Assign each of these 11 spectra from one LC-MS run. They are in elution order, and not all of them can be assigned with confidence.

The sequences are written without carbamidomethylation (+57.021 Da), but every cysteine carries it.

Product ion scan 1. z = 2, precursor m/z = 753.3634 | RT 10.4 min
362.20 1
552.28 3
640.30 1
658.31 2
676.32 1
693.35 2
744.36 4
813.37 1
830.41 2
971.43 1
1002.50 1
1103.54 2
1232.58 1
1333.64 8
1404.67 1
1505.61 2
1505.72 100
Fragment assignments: {"y3": 362.20, "y9²⁺": 552.28, "b7-H2O": 658.31, "b7": 676.32, "y5": 693.35, "precursor-H2O²⁺": 744.36, "b8": 813.37, "y6": 830.41, "y8": 1002.50, "y9": 1103.54, "y10": 1232.58, "y11": 1333.64, "y12": 1404.67, "precursor": 1505.72}
Rank 1: TATETTAHW[+31.9898]ITNK
Assignment confidence: 85%
Other contenders: none of these - 15%
Elemental formula: C64H100N18O24; Organism: Akkermansia muciniphila

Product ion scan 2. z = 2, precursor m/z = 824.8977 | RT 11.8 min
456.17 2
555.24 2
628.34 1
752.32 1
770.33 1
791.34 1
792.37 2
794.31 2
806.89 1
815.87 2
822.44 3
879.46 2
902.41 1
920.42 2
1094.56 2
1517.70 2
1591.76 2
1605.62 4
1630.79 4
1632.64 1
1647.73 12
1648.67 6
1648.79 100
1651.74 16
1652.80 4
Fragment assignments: nothing assigned
Rank 1: unassigned

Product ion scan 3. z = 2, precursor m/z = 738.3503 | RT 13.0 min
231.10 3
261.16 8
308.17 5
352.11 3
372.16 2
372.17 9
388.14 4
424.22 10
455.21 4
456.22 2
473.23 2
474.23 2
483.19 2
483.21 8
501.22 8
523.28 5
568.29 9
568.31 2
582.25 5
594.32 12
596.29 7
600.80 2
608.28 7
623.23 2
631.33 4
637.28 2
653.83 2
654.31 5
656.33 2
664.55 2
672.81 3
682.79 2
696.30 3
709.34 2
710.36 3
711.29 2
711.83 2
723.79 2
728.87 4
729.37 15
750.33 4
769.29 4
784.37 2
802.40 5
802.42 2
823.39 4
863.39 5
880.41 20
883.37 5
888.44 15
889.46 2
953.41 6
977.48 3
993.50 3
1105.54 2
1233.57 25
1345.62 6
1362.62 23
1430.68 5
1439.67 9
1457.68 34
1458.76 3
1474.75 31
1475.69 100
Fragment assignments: {"y3": 261.16, "b3": 372.17, "y4": 424.22, "a4": 455.21, "b4": 483.21, "y5": 523.28, "a5": 568.29, "y6": 594.32, "b5": 596.29, "y12-H2O²⁺": 608.28, "y13-H2O²⁺": 672.81, "y7": 709.34, "b7-NH3": 750.33, "y8": 823.39, "y9-NH3": 863.39, "y9": 880.41, "b9": 953.41, "y10": 993.50, "y12": 1233.57, "y13": 1362.62, "precursor": 1475.69}
Rank 1: IEEE[-18.0106]LGNDAVYGGK
Assignment confidence: 85%
Other contenders: none of these - 15%
Elemental formula: C64H98N16O24; Organism: Akkermansia muciniphila

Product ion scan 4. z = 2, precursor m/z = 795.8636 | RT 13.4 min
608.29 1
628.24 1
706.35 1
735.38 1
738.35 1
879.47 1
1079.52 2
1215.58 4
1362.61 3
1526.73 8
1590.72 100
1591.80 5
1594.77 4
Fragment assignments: {"y10²⁺": 608.29, "b5": 628.24, "y12-CH4SO²⁺": 706.35, "y6": 735.38, "y12²⁺": 738.35, "y10": 1215.58, "y11": 1362.61, "precursor": 1590.72}
Rank 1: DIM[+15.9949]HDEVLTMSQR
Assignment confidence: 90%
Elemental formula: C64H107N19O24S2; Organism: Akkermansia muciniphila

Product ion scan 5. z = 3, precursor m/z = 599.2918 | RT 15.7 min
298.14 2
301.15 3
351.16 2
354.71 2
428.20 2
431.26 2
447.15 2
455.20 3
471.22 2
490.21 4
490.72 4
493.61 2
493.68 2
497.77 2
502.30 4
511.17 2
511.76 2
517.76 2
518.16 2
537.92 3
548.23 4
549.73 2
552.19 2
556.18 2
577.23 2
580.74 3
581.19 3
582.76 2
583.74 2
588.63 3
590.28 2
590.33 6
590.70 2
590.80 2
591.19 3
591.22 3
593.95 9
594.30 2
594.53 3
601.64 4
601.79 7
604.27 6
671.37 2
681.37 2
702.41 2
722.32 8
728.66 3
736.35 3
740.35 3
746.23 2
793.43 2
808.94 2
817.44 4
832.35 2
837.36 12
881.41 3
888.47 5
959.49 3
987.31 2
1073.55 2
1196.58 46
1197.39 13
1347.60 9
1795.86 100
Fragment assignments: {"y3-NH3": 301.15, "y4": 431.26, "b4": 471.22, "b9²⁺": 490.21, "y5": 502.30, "b5-H2O": 590.28, "b11²⁺": 604.27, "y7": 702.41, "y8": 817.44, "b7": 837.36, "y9": 888.47, "y11": 1073.55, "b13-H2O": 1347.60, "precursor": 1795.86}
Rank 1: M[+15.9949]D[-18.0106]IIHDNAADLSALNGK
Assignment confidence: 65%
Other contenders: M[+15.9949]DIIHD[-18.0106]NAADLSALNGK - 20%; none of these - 15%
The doubt is over which residue is modified.
Organism: Akkermansia muciniphila

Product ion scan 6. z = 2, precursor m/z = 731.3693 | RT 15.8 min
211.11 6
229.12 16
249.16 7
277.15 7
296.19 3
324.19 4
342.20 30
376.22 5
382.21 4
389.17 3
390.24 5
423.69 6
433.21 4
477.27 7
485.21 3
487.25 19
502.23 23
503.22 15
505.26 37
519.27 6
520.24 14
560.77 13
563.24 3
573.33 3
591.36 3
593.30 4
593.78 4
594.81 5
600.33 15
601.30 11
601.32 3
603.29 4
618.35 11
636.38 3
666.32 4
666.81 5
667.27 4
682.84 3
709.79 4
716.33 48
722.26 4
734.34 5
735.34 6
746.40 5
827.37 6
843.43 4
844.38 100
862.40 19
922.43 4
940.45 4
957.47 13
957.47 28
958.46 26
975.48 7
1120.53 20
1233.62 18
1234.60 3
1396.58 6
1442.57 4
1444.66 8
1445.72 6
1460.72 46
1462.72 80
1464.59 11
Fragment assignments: {"b2-H2O": 211.11, "b2": 229.12, "LY internal": 277.15, "b3-H2O": 324.19, "b3": 342.20, "VLY internal": 376.22, "LYI internal": 390.24, "y4": 433.21, "a4": 477.27, "y5-NH3": 485.21, "b4-H2O": 487.25, "y5": 502.23, "b4": 505.26, "YIQD internal": 520.24, "y10²⁺": 560.77, "b5-H2O": 600.33, "y6": 601.30, "b5": 618.35, "y7": 716.33, "b6": 746.40, "y8-NH3": 827.37, "b7-H2O": 843.43, "y8": 844.38, "y9-NH3": 940.45, "y9": 957.47, "y10": 1120.53, "y11": 1233.62}
Rank 1: EVLYIQDVS[-18.0106]GNSR
Assignment confidence: 80%
Other contenders: none of these - 20%

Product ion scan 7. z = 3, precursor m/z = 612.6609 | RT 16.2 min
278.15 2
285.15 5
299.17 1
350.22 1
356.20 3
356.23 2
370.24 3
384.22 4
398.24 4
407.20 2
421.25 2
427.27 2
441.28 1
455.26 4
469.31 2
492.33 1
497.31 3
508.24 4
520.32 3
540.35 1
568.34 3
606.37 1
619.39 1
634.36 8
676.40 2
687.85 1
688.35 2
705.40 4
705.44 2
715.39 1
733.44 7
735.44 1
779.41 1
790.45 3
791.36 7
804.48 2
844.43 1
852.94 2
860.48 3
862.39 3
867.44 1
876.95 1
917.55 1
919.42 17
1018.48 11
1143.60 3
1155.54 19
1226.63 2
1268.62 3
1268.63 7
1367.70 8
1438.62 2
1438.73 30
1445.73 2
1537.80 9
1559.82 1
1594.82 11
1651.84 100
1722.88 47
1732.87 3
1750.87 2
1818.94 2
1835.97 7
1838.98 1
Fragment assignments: {"y2": 278.15, "AGGV internal": 285.15, "b4": 299.17, "VIH internal": 350.22, "a5": 370.24, "b5": 398.24, "y3": 407.20, "AVIH internal": 421.25, "y4": 508.24, "a7": 540.35, "b7": 568.34, "b16²⁺": 715.39, "y7": 791.36, "y18-H2O²⁺": 852.94, "y8": 862.39, "b10": 917.55, "y9": 919.42, "y10": 1018.48, "y11": 1155.54, "y12": 1268.63, "y13": 1367.70, "y14": 1438.73, "y15": 1537.80, "y16": 1594.82, "y17": 1651.84, "y18": 1722.88, "precursor": 1835.97}
Rank 1: LAGGVAVIHVGAAT[-18.0106]ETEMK
Assignment confidence: 60%
Other contenders: LAGGVAVIHVGAATE[-18.0106]TEMK - 25%; none of these - 15%
The doubt is over which residue is modified.
Organism: Akkermansia muciniphila

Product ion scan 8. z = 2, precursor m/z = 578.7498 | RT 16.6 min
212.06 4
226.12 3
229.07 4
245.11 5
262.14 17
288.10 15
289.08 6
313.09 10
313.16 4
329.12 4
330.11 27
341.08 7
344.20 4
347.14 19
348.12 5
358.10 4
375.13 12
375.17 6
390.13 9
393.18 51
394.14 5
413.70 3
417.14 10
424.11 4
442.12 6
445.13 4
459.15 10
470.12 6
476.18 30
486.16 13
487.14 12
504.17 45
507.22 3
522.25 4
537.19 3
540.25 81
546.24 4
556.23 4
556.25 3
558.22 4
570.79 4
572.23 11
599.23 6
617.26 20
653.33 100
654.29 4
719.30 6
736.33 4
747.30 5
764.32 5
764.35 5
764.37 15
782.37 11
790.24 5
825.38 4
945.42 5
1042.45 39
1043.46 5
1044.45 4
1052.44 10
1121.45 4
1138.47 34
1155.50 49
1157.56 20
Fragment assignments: {"y2-NH3": 245.11, "y2": 262.14, "a3": 347.14, "b3-NH3": 358.10, "b3": 375.13, "y3-H2O": 375.17, "N[-17.0265]YE internal": 390.13, "y3": 393.18, "FMD internal": 394.14, "a4": 476.18, "b4-H2O": 486.16, "b4-NH3": 487.14, "b4": 504.17, "y4": 540.25, "b5": 617.26, "y5": 653.33, "a6": 736.33, "b6-NH3": 747.30, "b6": 764.32, "y6-H2O": 764.37, "y6": 782.37, "y8": 1042.45}
Rank 1: NN[-17.0265]YELFMDK
Assignment confidence: 40%
Other contenders: N[-17.0265]NYELFMDK - 30%; none of these - 30%
The doubt is over which residue is modified.

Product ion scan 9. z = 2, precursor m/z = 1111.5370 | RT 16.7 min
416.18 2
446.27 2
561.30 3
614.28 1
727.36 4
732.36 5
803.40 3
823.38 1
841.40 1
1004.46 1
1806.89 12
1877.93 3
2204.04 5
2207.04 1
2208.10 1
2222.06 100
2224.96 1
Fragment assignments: {"b5": 416.18, "y4": 446.27, "y5": 561.30, "b7": 614.28, "b8": 727.36, "y7": 732.36, "y8": 803.40, "b9-H2O": 823.38, "b9": 841.40, "b10": 1004.46, "y17": 1806.89, "y18": 1877.93, "precursor": 2222.06}
Rank 1: GTADAPTLNYNSITAGNN[+0.9840]GTLR
Assignment confidence: 90%
Elemental formula: C92H148N28O36

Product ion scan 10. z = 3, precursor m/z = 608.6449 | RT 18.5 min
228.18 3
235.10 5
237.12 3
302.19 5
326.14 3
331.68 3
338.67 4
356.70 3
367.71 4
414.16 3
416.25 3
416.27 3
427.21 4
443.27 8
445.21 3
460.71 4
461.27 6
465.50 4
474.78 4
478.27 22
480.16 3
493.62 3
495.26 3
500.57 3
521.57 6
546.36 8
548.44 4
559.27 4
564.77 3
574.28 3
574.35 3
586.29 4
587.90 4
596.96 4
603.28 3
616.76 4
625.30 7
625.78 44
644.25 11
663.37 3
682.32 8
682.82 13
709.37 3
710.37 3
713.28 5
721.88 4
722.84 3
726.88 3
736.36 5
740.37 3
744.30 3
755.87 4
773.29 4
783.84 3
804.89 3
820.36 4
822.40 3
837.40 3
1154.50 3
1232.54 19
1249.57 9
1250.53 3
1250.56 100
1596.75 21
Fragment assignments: {"PSN[+0.9840]N internal": 414.16, "b4-H2O": 443.27, "b4": 461.27, "y4": 478.27, "a5": 546.36, "b5": 574.35, "y11²⁺": 625.78, "PSN[+0.9840]NTE internal": 644.25, "y12²⁺": 682.32, "y12²⁺ 13C": 682.82, "y6": 736.36, "y13²⁺": 755.87, "y7": 837.40, "y11-H2O": 1232.54, "y11": 1250.56}
Rank 1: LLSFLPSN[+0.9840]NTEEPPHK
Assignment confidence: 45%
Other contenders: LLSFLPSNN[+0.9840]TEEPPHK - 40%; none of these - 15%
The doubt is over which residue is modified.
Organism: Akkermansia muciniphila

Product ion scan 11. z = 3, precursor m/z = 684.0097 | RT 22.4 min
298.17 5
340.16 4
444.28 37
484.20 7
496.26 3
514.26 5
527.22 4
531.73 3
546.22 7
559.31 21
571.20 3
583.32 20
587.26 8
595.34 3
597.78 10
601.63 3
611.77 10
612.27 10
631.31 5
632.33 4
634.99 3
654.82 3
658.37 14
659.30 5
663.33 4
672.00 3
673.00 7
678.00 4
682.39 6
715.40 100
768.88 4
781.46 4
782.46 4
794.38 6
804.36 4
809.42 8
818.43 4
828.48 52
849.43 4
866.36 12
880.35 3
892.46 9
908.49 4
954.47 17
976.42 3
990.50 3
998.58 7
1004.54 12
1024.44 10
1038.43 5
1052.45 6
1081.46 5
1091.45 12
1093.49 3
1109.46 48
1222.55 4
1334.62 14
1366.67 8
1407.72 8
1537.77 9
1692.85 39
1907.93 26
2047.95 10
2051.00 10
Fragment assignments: nothing assigned
Rank 1: unidentified

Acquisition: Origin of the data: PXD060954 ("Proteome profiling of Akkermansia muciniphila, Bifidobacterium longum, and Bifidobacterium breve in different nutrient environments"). The sample material stems from Akkermansia muciniphila ATCC BAA-835. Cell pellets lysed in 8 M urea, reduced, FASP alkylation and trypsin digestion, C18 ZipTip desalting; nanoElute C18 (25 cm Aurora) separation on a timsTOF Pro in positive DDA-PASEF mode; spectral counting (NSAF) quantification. Conditions of this sample: strain: ATCC BAA-835; treatment: monoculture; medium: BHI base medium; material: cell pellet; time: 24 h. Proteolysis: trypsin. Data acquired on timsTOF Pro.